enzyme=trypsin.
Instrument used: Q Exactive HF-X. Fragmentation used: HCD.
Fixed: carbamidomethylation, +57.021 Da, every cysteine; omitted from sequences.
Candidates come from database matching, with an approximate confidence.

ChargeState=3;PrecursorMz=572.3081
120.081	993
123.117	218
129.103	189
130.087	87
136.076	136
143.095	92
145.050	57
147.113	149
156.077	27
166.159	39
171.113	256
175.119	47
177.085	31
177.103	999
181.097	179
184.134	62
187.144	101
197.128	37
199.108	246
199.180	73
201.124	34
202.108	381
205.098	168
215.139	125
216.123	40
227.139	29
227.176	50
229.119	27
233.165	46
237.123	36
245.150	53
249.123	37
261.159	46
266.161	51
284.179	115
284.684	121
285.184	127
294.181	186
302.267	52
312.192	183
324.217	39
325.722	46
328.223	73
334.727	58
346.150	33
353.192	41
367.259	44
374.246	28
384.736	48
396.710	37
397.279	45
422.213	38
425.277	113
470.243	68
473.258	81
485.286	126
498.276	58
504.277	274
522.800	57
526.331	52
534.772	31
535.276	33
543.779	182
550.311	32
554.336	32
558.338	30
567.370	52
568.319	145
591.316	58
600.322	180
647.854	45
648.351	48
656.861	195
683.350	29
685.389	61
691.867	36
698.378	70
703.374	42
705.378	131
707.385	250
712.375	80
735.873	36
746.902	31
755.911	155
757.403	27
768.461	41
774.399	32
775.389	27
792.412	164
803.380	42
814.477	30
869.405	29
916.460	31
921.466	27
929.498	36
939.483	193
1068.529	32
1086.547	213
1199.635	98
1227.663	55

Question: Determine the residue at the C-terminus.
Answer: Lysine, K.

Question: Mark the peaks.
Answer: 147.113 -> y1 | 568.319 -> y5 | 705.378 -> y6 | 353.192 -> y6++ | 792.412 -> y7 | 396.710 -> y7++ | 939.483 -> y8 | 470.243 -> y8++ | 1086.547 -> y9 | 543.779 -> y9++ | 1199.635 -> y10 | 600.322 -> y10++ | 656.861 -> y11++ | 707.385 -> y12++ | 755.911 -> y13++ | 504.277 -> y13+++ | 205.098 -> b2 | 129.103 -> y1-H2O | 130.087 -> y1-NH3 | 266.161 -> y2-H2O | 774.399 -> y7-H2O | 775.389 -> y7-NH3 | 921.466 -> y8-H2O | 1068.529 -> y9-H2O | 534.772 -> y9-H2O++ | 591.316 -> y10-H2O++ | 647.854 -> y11-H2O++ | 648.351 -> y11-NH3++ | 698.378 -> y12-H2O++ | 746.902 -> y13-H2O++ | 498.276 -> b5-H2O | 177.103 -> a2 | 171.113 -> internal PT-CO | 181.097 -> internal PT-H2O | 187.144 -> internal TL-CO | 197.128 -> internal TL-H2O | 199.108 -> internal PT | 199.180 -> internal LL-CO | 215.139 -> internal TL | 227.176 -> internal LL | 233.165 -> internal LF-CO | 261.159 -> internal LF | 294.181 -> internal PTL-H2O | 312.192 -> internal PTL | 328.223 -> internal TLL | 374.246 -> internal LLF | 422.213 -> internal HGNL | 425.277 -> internal PTLL | 120.081 -> immonium F | 535.276 -> y9-H2O++ isotope

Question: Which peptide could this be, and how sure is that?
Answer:
  GFPTLLFFSHGNLHK (0.99)